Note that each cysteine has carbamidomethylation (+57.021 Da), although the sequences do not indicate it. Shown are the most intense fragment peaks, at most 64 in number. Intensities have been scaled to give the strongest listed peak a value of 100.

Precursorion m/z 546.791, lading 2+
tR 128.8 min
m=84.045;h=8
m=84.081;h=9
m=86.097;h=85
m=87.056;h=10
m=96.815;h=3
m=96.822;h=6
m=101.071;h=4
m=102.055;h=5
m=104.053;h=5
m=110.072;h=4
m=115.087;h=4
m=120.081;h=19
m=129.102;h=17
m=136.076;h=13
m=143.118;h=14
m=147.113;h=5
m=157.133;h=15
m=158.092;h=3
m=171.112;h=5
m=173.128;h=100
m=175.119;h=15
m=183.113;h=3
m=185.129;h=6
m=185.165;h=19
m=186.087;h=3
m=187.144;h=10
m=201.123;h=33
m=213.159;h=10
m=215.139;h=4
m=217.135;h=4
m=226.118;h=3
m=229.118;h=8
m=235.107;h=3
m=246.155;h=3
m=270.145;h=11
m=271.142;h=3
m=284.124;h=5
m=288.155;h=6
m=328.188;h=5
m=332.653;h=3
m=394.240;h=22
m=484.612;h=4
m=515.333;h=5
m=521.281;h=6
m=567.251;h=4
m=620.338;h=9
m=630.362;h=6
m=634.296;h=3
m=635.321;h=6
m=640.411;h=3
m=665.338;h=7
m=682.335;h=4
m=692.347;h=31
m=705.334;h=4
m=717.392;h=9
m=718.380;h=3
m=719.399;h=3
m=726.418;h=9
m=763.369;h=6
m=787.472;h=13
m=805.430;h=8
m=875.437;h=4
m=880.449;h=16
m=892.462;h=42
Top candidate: SISLGNFQAR
Probability: 90%
Modifications: none; Formula: C47H77N15O15; Monoisotopic mass: 1091.5724 Da; Explained intensity: 58%; Backbone bonds with an ion: 7 of 9; Measured neutral mass: 1091.567 Da; Residues the ladder does not order: S1-I2, F7-Q8
Ions assigned: 173.128 (a2), 86.097 (Imm-L/I), 892.462 (y8), 201.123 (b2), 692.347 (y6), 120.081 (Imm-F), 175.119 (y1), 143.118 (LG-CO internal), 270.145 (b3-H2O), 87.056 (Imm-N), 805.430 (y7), 84.045 (Imm-Q-NH3), 288.155 (b3), 521.281 (y4), 635.321 (y5), 171.112 (LG internal), 875.437 (y8-NH3), 101.071 (Imm-Q), 158.092 (y1-NH3), 246.155 (y2), 183.113 (b2-H2O)

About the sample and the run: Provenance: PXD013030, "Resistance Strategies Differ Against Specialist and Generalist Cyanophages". Experimental condition: organism: Synechococcus; treatment: uninfected. Peptides were generated by digestion with trypsin. How were the spectra acquired? On Q Exactive, using HCD.